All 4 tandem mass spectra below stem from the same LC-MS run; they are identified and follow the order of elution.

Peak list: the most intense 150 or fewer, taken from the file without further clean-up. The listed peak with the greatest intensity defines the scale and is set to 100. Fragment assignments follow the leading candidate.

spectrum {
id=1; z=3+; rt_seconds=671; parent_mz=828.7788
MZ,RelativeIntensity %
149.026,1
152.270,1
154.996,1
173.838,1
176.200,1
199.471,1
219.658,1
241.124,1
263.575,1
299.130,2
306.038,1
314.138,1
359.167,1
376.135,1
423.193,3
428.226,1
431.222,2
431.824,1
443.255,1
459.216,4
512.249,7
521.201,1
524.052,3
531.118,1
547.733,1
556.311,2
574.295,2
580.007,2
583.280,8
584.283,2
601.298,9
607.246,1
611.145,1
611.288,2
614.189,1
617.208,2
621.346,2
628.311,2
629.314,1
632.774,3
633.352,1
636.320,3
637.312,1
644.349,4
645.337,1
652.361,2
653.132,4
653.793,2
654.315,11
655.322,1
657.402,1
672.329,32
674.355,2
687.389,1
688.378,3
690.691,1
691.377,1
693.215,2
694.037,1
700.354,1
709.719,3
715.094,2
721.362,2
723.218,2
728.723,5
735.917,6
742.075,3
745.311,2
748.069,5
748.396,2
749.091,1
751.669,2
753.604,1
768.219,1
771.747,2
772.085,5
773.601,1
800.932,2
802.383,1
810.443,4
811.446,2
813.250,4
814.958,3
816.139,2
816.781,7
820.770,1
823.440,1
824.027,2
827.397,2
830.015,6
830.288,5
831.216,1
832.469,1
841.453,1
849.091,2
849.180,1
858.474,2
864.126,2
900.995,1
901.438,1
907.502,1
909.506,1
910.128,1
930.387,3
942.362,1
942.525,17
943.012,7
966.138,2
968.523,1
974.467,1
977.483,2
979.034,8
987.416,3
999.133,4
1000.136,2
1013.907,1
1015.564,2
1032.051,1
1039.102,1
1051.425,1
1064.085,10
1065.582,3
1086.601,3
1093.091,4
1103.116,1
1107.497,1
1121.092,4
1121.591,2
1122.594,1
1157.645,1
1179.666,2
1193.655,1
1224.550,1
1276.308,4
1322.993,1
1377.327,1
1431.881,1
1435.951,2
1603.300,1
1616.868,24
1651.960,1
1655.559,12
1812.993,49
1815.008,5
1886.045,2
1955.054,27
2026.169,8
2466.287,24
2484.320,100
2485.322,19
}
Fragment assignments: a(6) = 431.222 | y(4) = 443.255 | b(6) = 459.216 | b(7)-18 = 512.249 | b(8)-18 = 583.280 | b(8)-18+i = 584.283 | b(8) = 601.298 | b(9)-18 = 654.315 | b(9)-18+i = 655.322 | b(9) = 672.329 | y(8)-17 = 823.440 | y(18)(2+) = 858.474 | y(20)(2+) = 942.525 | y(10) = 968.523 | y(23)(2+) = 1064.085 | b(26)(2+) = 1121.092 | b(26)(2+)+i = 1121.591 | y(12) = 1193.655 | y(17) = 1616.868 | y(19) = 1812.993 | y(21) = 1955.054 | p = 2484.320 | p+i = 2485.322
Possible peptides: {"ATAGGTAAAPVPPASAPKGAQAPTKAPQ": "good, 90%"}
Mods: none | Theoretical neutral mass: 2483.3132 Da | Bonds covered: 11 of 27 | From protein: Large ribosomal subunit protein eL29 (RPL29, Q95281) | Residues: 133-160 | Organism: Sus scrofa | Order taken from the database: A1-G5, P12-A16, P17-K18, G19-T24, K25-A26, P27-Q28

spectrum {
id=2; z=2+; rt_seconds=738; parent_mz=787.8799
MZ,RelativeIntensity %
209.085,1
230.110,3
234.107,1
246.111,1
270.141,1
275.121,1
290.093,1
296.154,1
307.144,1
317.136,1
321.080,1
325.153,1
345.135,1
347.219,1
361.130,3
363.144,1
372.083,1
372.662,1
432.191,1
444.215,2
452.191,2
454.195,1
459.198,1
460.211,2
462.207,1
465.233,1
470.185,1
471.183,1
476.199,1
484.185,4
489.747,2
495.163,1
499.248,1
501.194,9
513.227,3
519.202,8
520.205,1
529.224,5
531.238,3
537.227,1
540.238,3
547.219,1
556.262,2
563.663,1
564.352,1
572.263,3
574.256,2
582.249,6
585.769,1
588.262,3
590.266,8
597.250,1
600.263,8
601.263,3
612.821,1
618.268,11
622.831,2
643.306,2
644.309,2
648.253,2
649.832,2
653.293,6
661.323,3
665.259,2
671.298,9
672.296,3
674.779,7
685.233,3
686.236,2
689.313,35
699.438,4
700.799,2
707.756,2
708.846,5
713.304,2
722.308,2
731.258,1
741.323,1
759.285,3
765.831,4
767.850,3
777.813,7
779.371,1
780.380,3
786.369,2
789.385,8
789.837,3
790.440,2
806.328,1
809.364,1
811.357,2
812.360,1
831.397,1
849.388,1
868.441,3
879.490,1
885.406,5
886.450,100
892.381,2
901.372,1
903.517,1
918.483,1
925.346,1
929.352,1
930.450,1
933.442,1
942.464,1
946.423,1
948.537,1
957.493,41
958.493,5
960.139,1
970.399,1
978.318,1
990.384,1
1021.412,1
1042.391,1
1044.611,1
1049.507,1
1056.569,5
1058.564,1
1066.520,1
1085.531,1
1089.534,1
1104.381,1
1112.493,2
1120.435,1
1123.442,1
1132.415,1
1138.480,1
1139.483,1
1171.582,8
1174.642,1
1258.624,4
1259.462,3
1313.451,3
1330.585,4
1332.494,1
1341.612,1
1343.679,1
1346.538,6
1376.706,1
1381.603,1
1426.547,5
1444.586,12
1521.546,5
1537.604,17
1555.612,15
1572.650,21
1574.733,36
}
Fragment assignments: b(3) = 230.110 | b(6)-18 = 501.194 | b(6) = 519.202 | b(6)+i = 520.205 | PETDI internal = 556.262 | b(7)-18 = 600.263 | b(7)-18+i = 601.263 | b(7) = 618.268 | b(8)-18 = 671.298 | b(8)-18+i = 672.296 | b(8) = 689.313 | y(14)(2+) = 708.846 | p-17(2+) = 779.371 | y(8)-18 = 868.441 | y(8) = 886.450 | y(9) = 957.493 | y(9)+i = 958.493 | y(10) = 1056.569 | y(11) = 1171.582 | y(12) = 1258.624 | b(14) = 1341.612
Possible peptides: {"SAASSDVAPPETDISK": "firm, 99%"}
Mods: none | Theoretical neutral mass: 1573.7471 Da | Bonds covered: 8 of 15 | Order taken from the database: S1-A2, P9-I14, S15-K16

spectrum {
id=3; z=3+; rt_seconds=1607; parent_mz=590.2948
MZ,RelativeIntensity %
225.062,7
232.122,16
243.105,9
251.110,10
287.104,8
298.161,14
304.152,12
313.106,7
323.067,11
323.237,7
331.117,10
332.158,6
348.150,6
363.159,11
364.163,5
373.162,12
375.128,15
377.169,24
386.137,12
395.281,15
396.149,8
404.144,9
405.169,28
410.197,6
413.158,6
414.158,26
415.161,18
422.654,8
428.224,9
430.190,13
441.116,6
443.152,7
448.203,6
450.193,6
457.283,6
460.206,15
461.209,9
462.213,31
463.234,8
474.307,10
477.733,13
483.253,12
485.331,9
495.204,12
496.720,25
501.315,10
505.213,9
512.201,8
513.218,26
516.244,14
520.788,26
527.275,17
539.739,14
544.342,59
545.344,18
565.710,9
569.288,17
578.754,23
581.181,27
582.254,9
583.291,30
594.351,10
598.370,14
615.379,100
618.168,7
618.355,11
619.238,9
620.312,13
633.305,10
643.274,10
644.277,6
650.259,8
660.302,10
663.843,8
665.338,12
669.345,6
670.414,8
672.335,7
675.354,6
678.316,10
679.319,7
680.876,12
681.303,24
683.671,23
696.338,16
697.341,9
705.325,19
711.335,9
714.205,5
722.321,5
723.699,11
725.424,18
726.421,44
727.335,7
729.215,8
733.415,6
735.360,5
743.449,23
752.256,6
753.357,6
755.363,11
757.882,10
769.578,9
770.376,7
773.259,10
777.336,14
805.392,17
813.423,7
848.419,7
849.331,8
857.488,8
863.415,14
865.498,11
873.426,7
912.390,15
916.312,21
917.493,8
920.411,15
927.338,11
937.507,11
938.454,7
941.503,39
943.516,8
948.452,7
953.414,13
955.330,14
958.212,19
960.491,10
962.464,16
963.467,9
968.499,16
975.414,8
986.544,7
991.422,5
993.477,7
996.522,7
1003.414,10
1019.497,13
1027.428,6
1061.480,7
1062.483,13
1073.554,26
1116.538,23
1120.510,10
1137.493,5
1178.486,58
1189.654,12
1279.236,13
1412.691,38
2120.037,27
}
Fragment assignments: b(4) = 450.193 | y(13)(3+) = 483.253 | y(5) = 544.342 | y(5)+i = 545.344 | y(6) = 615.379 | b(6)-18 = 678.316 | b(6)-18+i = 679.319 | b(6) = 696.338 | b(6)+i = 697.341 | y(7)-17 = 726.421 | y(7) = 743.449 | y(8) = 857.488 | y(9)-18 = 968.499 | y(9) = 986.544 | y(10) = 1073.554 | b(10)-17 = 1137.493
Possible peptides: {"SFSQFVSENQAALKVN": "good, 90%"}
Mods: none | Theoretical neutral mass: 1767.8792 Da | Bonds covered: 8 of 15 | Order taken from the database: S1-S3, F5-V6, A12-N16

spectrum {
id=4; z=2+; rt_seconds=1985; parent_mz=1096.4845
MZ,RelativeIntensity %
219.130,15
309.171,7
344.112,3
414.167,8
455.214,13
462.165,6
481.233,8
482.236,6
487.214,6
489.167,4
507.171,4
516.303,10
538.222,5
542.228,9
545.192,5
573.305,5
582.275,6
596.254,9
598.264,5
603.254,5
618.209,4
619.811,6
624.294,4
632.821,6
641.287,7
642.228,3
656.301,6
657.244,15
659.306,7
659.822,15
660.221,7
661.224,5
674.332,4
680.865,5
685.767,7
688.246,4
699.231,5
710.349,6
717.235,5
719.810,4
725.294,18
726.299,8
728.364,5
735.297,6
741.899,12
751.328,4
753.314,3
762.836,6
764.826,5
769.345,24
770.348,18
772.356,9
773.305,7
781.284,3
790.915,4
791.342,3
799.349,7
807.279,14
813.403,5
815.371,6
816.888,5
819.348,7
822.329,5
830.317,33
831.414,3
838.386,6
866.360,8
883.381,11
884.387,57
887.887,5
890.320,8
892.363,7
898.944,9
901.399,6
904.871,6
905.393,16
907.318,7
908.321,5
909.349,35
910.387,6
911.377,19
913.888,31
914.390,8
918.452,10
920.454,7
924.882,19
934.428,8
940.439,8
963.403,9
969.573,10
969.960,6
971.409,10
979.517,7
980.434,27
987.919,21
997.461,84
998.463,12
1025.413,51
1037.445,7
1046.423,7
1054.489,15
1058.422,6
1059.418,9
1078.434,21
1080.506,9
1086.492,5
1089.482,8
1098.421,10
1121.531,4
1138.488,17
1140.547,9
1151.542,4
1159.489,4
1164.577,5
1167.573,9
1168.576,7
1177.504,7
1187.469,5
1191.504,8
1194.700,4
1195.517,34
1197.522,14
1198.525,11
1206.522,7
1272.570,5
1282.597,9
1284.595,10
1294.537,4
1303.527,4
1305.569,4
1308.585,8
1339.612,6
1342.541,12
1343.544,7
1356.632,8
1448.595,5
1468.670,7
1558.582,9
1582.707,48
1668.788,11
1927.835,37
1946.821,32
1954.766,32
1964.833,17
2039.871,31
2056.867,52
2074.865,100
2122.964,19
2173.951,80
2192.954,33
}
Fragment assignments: y(2) = 219.130 | y(4) = 481.233 | EDDF internal = 507.171 | y(5) = 596.254 | b(6) = 641.287 | PSDNQD internal = 657.244 | y(6) = 725.294 | y(6)+i = 726.299 | b(7)-18 = 751.328 | b(7) = 769.345 | b(7)+i = 770.348 | b(8)-18 = 866.360 | b(8) = 884.387 | y(8)-18 = 892.363 | y(8) = 910.387 | b(9)-17 = 980.434 | b(9) = 997.461 | b(9)+i = 998.463 | y(9) = 1025.413 | b(10)-17 = 1037.445 | b(10) = 1054.489 | y(10) = 1138.488 | b(11) = 1167.573 | b(11)+i = 1168.576 | y(11)-18 = 1177.504 | y(11) = 1195.517 | b(12) = 1282.597 | y(12) = 1308.585 | b(13) = 1339.612 | y(18)-18 = 1946.821 | y(18) = 1964.833 | b(19)-18 = 2056.867 | b(19) = 2074.865
Possible peptides: {"NLPSDNQDLGLDGQEDDFTV": "firm, 99%"}
Mods: none | Theoretical neutral mass: 2190.9553 Da | Bonds covered: 14 of 19 | From protein: Serglycin (SRGN, A0A0B8RT48) | Residues: 132-151 | Organism: Sus scrofa | Order taken from the database: N1-L2, P3-N6, D17-F18

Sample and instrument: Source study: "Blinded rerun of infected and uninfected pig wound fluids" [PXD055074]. organism=Sus scrofa domesticus. Sample details: material: wound fluid from dressing; time: 24 hours post infection (day 1); extract: endogenous peptides (30 kDa filtrate). Proteolysis: trypsin. Instrument | timsTOF HT.